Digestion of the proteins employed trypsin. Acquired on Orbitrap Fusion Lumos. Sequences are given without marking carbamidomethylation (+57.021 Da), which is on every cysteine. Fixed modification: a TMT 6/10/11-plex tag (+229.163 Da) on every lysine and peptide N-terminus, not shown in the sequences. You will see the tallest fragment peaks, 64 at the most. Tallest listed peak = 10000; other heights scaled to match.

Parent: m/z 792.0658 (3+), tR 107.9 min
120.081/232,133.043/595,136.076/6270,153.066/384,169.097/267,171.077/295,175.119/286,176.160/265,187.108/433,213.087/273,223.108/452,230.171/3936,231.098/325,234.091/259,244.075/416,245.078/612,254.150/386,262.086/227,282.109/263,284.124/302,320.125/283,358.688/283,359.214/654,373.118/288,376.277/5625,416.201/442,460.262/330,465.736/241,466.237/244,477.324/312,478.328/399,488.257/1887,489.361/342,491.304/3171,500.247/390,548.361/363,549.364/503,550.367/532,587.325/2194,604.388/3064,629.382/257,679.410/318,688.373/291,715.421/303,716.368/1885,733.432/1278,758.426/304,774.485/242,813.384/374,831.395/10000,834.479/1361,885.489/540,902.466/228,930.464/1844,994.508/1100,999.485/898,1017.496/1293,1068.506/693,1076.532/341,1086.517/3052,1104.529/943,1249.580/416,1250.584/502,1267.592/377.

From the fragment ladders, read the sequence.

In neutral form, the 3+ precursor at m/z 792.0658 has a mass of 2373.176 Da.

y series, read from the C-terminus, starting from water plus a proton (19.018):
y1 376.277: +357.259 = K(+229.16)
y2 491.304: +115.027 = D
y3 604.388: +113.084 = L/I
y4 733.432: +129.044 = E
y5 834.479: +101.047 = T
y6 994.508: +160.029 = C(+57.02)
From the last y ion to the whole peptide (MH+): 1379.67 = an unresolved gap

Here is the b series, read from the N-terminus and starting from a proton (1.007):
b1 359.214: +358.207 = E with the terminal +229.16
b2 488.257: +129.043 = E
b3 587.325: +99.068 = V
b4 716.368: +129.043 = E
b5 831.395: +115.027 = D
b6 930.464: +99.069 = V
b7 1017.496: +87.032 = S
b8 1104.529: +87.033 = S
b9 1267.592: +163.063 = Y

Across the two ladders, b 1267.592 to the complement of y 994.508: 113.09 = L/I

The assignment is EEVEDVSSYLCTELDK, and calculation gives its mass as 2373.166 Da. Caveat: nothing in these steps tells L from I.

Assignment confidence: 0.99
Assigned peaks:
b5: 831.395
immonium Y: 136.076
y1: 376.277
whole tag: 230.171
y2: 491.304
y3: 604.388
b8-H2O: 1086.517
b3: 587.325
b2: 488.257
b4: 716.368
b6: 930.464
y5: 834.479
b7: 1017.496
y4: 733.432
y6: 994.508
b8: 1104.529
b7-H2O: 999.485
b1: 359.214
internal-ED: 245.078
immonium C(cam): 133.043
b9-H2O M+1: 1250.584
internal-VS: 187.108
internal-CT-H2O: 244.075
b9-H2O: 1249.580
b9: 1267.592
b5-H2O: 813.384
a8: 1076.532
a2: 460.262
internal-TE: 231.098
y4-H2O: 715.421
a4: 688.373
internal-TE-H2O: 213.087
internal-VS-H2O: 169.097
internal-CT-CO: 234.091
a6: 902.466
internal-CT: 262.086